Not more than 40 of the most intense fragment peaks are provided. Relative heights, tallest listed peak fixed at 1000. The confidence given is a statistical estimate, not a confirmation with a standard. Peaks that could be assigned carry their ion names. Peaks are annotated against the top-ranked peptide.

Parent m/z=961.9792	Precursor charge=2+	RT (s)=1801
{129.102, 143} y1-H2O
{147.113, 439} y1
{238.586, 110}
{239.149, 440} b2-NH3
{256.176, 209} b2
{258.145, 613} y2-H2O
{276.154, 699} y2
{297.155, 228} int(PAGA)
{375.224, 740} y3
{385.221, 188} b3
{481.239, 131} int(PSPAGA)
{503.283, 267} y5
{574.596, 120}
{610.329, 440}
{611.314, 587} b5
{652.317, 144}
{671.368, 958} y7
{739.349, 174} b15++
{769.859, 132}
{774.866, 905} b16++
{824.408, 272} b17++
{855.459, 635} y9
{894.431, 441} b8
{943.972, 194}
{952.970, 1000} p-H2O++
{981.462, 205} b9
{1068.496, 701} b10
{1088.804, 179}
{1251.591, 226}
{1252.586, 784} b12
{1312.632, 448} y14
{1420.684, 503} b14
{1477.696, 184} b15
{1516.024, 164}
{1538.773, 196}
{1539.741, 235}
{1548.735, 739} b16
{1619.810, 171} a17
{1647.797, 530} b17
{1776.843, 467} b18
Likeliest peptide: VRQ(deam)PEGPESSPSPAGAVEK, 99%
Molecular formula: C81H131N23O31
Backbone bonds with an ion: 12 of 18

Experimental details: The analysed material came from Homo sapiens. The protease used was trypsin. Fragmentation was carried out by HCD.